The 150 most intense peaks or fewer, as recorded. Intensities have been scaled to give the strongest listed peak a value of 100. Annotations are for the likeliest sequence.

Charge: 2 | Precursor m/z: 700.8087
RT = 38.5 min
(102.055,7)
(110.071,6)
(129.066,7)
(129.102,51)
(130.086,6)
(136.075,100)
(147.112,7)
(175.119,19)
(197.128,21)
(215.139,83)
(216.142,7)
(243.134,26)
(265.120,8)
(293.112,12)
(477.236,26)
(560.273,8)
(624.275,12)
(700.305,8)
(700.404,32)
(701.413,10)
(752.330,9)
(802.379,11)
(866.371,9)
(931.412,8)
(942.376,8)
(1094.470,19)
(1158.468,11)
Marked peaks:
175.119	y1
477.236	y4
624.275	y5
752.330	y6
866.371	y7
1158.468	y9
243.134	b2
560.273	y5-CH4SO
802.379	y7-CH4SO
931.412	y8-CH4SO
102.055	a1
215.139	a2
293.112	YE internal
136.075	Imm-Y
216.142	a2 isotope
Peptide matches:
1. EIYENQM(+15.99)SSQR 99%
Modified residues: oxidation on M7 | Formula: C56H89N17O23S | Calculated monoisotopic mass: 1399.6038 Da | Bond coverage: 6 of 10 | Stretches of unproven order: E1-I2, Y3-E4, S8-Q10

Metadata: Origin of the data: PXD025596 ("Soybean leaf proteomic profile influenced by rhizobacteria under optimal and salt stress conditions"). Sample origin: Glycine max. Conditions of this sample: material: leaf; setting: growth chamber, vermiculite; time: 28 days after planting. Digestion protease: trypsin. Spectra were acquired on Q Exactive HF.